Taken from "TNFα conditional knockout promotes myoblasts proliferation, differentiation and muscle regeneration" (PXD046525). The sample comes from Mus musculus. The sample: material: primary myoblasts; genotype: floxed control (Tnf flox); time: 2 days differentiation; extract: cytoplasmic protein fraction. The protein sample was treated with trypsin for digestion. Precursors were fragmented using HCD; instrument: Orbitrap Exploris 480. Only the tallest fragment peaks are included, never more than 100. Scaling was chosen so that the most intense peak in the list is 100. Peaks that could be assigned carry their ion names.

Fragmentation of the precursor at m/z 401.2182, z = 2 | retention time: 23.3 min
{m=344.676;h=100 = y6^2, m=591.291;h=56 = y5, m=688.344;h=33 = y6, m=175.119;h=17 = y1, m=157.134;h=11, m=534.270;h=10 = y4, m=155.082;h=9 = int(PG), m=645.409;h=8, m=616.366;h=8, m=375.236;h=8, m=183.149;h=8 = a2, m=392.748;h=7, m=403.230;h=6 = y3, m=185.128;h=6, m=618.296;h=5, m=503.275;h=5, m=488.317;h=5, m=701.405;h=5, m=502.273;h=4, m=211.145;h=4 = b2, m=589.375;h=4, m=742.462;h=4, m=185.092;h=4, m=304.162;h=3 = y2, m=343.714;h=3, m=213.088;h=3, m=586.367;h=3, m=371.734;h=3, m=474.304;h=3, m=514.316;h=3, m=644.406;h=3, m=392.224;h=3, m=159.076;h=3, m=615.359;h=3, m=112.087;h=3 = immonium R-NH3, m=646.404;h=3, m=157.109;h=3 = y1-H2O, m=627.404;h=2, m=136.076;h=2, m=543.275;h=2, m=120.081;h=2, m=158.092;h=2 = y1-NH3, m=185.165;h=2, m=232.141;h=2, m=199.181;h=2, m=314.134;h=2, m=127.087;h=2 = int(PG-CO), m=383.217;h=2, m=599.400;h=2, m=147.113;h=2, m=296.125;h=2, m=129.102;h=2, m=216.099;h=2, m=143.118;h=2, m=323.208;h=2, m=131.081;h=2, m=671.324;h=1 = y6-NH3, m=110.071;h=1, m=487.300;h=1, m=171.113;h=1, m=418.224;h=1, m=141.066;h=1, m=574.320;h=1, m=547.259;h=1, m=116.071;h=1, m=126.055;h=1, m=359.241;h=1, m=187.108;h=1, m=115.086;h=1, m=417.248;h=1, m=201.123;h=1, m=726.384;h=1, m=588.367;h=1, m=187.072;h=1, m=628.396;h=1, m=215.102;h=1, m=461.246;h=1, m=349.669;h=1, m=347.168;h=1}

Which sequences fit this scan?
LPGMVER, 0.99

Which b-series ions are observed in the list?
b2.

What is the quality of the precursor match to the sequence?
Error +0.5 ppm vs. calculated m/z 401.2180.